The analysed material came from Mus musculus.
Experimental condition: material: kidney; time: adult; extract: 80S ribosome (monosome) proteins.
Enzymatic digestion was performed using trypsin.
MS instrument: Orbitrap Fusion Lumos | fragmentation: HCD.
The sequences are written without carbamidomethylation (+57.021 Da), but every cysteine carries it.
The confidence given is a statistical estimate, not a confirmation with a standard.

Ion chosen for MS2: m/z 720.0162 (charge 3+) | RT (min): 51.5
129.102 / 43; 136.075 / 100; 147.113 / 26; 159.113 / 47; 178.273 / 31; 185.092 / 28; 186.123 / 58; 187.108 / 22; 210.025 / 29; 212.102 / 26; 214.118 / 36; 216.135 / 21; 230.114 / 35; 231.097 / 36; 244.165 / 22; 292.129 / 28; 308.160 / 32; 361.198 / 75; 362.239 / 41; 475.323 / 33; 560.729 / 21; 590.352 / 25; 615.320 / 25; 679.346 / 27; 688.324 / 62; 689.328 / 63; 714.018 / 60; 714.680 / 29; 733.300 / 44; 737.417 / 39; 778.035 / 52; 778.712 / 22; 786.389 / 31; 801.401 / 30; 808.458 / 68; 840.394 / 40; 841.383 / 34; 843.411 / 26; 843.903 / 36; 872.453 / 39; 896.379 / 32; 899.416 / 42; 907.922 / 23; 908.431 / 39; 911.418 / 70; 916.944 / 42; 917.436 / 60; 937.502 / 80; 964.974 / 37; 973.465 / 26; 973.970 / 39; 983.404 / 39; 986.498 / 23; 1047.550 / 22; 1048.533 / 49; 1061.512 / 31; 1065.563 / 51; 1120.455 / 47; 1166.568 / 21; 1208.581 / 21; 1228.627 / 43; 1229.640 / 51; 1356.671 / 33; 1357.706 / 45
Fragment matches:
129.10: y1-H2O
136.08: Imm-Y
147.11: y1
212.10: b2-H2O
230.11: b2
292.13: int. GAY
362.24: y3
475.32: y4
590.35: y5
714.02: parent-H2O³⁺
737.42: y6
786.39: y14²⁺
808.46: y7
841.38: b8-H2O
843.90: y15²⁺
899.42: y16-H2O²⁺
908.43: y16²⁺
937.50: y8
964.97: y17²⁺
1047.55: y9-H2O
1048.53: y9-NH3
1065.56: y9
1228.63: y10
1229.64: y10 13C
1356.67: y12
Best match: QTIEN[Deamidated]SQGAYQEAFDISKK
ID confidence: 0.65
Alternatives: QTIENSQGAYQEAFDISKK selected as M+1 0.30
The 1 Da shift has two readings: isotope or deamidation.
Protein's organism: Mus musculus; Observed mass: 2157.027 Da